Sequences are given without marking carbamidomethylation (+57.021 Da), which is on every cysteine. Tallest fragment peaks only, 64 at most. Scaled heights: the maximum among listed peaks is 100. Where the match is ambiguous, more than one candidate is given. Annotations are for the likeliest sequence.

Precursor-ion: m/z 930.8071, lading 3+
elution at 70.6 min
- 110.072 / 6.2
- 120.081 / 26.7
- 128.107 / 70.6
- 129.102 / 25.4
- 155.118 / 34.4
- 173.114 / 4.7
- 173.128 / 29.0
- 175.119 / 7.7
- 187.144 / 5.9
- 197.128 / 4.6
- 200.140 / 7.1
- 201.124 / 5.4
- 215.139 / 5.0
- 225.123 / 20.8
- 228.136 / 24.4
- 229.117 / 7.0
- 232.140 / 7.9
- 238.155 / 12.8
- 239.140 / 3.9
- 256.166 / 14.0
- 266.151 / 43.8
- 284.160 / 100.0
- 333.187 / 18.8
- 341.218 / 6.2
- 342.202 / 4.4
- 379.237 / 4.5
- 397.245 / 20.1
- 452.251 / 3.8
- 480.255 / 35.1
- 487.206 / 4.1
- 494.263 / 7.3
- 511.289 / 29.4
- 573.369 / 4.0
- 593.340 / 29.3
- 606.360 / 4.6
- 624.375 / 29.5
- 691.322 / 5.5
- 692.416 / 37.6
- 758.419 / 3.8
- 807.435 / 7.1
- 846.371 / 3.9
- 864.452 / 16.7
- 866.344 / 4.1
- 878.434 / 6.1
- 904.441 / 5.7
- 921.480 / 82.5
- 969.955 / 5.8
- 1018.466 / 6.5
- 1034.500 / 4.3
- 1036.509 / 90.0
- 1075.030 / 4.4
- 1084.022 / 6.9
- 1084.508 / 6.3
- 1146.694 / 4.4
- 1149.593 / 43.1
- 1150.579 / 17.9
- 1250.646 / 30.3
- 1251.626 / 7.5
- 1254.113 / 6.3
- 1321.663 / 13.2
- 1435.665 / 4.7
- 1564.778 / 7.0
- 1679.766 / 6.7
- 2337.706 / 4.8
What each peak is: 175.119 y1+; 232.140 y2+; 333.187 y3+; 480.255 y4+; 593.340 y5+; 692.416 y6+; 807.435 y7+; 864.452 y8+; 921.480 y9+; 1036.509 y10+; 1149.593 y11+; 1250.646 y12+; 1321.663 y13+; 1564.778 y15+; 1679.766 y16+; 904.441 y17++; 969.955 y18++; 1034.500 y19++; 1084.022 y20++; 1254.113 y23++; 284.160 b2+; 397.245 b3+; 511.289 b4+; 624.375 b5+; 1075.030 y20-H2O++; 266.151 b2-H2O+; 379.237 b3-H2O+; 494.263 b4-NH3+; 606.360 b5-H2O+; 128.107 a1+; 256.166 a2+; 187.144 int(TL-CO); 197.128 int(TL-H2O); 200.140 int(LN-CO); 201.124 int(VE-CO); 215.139 int(TL); 228.136 int(LN); 229.117 int(VE); 341.218 int(LNI); 342.202 int(IVE); 120.081 Imm-F
Candidate: (+42.01)-LQLNIVEMKDENATLDGGDVLFTGR (confidence 80%) / anything else (confidence 20%)

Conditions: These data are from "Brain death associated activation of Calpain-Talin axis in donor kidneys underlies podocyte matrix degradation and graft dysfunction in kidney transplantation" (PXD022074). The origin of the sample is Homo sapiens. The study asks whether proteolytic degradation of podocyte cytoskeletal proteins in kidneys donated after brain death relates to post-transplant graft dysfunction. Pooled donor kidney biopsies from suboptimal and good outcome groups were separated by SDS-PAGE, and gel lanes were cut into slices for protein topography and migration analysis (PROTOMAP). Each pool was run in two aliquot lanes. Conditions of this sample: run type: fraction series; material: kidney cortex biopsy, pooled; fraction: gel slice 16. enzyme=trypsin. What were the spectra measured on? Q Exactive HF.